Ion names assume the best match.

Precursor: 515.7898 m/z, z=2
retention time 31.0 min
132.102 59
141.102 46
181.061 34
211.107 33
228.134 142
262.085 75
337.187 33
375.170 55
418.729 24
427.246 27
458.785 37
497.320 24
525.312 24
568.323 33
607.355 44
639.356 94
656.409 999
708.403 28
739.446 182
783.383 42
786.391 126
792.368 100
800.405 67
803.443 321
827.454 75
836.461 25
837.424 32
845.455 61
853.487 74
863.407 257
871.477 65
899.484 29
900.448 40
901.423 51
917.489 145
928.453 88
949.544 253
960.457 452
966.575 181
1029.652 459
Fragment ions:
132.10	y1 +L
656.41	y6
803.44	y7 +M[Oxidation]
917.49	y8 +N
228.13	b2 +IN
375.17	b3 +M[Oxidation]
800.41	b7
899.48	b8 +V
739.45	y7-CH4SO
853.49	y8-CH4SO
211.11	b2-NH3
783.38	b7-NH3
871.48	a8
525.31	internal PARTV
Plausible peptides:
- INM[Oxidation]PARTVL (very strong)
Mods: oxidation on M3
Chemical formula: C44H79N13O13S
Theoretical neutral mass: 1029.5641 Da
Mass error: +0.9 ppm
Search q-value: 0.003
Neutral mass: 1029.565 Da

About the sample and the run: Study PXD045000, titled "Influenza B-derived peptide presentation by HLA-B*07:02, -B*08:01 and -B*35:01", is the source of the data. Sample: Homo sapiens. The peptides went into the measurement without being digested by a protease. MS used: Q Exactive.